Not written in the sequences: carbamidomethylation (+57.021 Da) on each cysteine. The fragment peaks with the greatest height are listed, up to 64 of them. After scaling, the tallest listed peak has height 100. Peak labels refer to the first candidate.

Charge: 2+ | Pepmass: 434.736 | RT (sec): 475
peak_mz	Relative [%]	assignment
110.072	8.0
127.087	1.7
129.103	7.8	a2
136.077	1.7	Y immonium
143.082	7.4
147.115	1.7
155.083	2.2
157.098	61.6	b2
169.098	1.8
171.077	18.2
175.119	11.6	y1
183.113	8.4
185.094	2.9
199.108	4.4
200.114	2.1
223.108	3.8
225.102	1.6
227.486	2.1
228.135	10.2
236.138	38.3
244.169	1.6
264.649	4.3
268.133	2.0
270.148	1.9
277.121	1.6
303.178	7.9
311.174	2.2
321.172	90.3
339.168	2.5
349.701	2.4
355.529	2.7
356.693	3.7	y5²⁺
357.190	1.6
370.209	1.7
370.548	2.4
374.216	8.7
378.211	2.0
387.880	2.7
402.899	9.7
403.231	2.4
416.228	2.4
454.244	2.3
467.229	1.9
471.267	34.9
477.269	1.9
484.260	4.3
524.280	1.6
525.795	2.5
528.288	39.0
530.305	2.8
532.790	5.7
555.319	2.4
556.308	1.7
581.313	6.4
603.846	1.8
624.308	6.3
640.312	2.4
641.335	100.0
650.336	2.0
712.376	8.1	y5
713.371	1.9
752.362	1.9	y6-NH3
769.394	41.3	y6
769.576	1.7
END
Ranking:
  VGFLNYR	likely, 80%

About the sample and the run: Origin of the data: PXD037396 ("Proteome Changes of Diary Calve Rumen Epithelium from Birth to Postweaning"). The sample derives from Bos taurus. Conditions of this sample: strain: Holstein; material: rumen epithelium. The digestion used trypsin. Mass spectrometer Q Exactive HF, fragmentation HCD.